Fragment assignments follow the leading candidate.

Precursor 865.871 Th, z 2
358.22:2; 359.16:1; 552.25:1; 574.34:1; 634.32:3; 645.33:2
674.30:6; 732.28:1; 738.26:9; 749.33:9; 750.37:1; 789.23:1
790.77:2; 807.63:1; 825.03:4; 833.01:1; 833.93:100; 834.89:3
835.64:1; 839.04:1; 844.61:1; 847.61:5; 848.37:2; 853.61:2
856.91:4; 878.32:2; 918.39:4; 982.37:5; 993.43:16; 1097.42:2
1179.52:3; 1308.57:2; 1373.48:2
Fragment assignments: 993.43 [b6], 749.33 [b4], 738.26 [y6], 982.37 [y8], 856.91 [precursor-H2O²⁺], 1179.52 [b8], 634.32 [b3], 1308.57 [b9], 358.22 [b1], 552.25 [y4], 750.37 [b4 M+1], 732.28 [b4-NH3]
Candidates, best first:
1. [TMT6plex]-QFEDEDGEEM[Oxidation]TR [secure]
Modified residues: a TMT 6/10/11-plex tag on the N-terminus and oxidation on M10
Molecular formula: C67[13C]4H108N17[15N]O30S
Theoretical neutral mass: 1729.7304 Da
From protein: Apoptotic chromatin condensation inducer in the nucleus (Acin1, E9PST5)
Position in protein: 303-314
Order not shown by the fragments: F2-E3, E5-D6, G7-E8, M10-R12

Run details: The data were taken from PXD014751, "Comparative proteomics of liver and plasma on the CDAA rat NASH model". This one is from Rattus norvegicus. Experimental condition: strain: Han Wistar (RjHan:WI); time: 12 weeks on diet; diet: CDAA and CSAA animals mixed in one TMT plex. The peptides result from digestion with trypsin. Tandem mass spectra were obtained on Orbitrap Fusion Lumos by means of CID fragmentation. Fragment m/z values are accurate only to about 0.5.